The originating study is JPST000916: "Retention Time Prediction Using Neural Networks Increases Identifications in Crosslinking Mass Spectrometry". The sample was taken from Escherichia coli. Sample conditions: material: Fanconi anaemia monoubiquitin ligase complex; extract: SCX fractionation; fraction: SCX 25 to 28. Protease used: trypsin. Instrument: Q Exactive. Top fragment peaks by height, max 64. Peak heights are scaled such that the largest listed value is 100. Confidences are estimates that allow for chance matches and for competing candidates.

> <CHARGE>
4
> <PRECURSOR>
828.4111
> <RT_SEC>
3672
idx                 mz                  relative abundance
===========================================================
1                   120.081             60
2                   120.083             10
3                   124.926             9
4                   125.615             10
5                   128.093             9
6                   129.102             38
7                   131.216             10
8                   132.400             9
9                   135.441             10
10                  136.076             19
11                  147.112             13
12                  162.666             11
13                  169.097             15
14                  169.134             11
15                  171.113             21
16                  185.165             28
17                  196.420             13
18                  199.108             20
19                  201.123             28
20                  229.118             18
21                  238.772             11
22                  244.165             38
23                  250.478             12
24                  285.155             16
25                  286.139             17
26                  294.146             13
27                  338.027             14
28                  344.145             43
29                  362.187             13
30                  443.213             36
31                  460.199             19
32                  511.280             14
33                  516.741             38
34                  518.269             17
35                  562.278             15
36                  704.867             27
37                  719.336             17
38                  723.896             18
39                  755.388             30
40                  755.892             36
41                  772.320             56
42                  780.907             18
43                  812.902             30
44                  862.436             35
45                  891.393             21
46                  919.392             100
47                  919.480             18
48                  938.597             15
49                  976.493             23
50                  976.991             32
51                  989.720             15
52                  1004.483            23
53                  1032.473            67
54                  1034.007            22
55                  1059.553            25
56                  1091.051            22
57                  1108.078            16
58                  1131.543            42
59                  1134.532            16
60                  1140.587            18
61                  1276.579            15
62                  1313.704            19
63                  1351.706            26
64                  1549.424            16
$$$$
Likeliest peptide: RAEGDGEGFIVIDDLVDTGGTAVAIREM[+15.9949]YPK, probability 0.90
Mods: oxidation on M28; Theoretical neutral mass: 3309.6187 Da; Bond coverage: 13 of 30; Order taken from the database: R1-G8, D14-L15, G20-Y29
Assigned peaks:
mz,ion
120.081,imm F
129.102,y1-H2O
136.076,imm Y
147.112,y1
171.113,int AV
201.123,int ID-CO
229.118,int ID
244.165,y2
344.145,int IDD
443.213,int VIDD
460.199,b9(2+)
516.741,b10(2+)
704.867,y13(2+)
755.388,y14(2+)
755.892,y14(2+)+i
772.320,b8
780.907,y15-CH4SO(2+)
812.902,y15(2+)
862.436,y16(2+)
891.393,a9
919.392,b9
976.493,y18(2+)
976.991,y18(2+)+i
1004.483,a10
1032.473,b10
1034.007,y19(2+)
1131.543,b11
1351.706,y12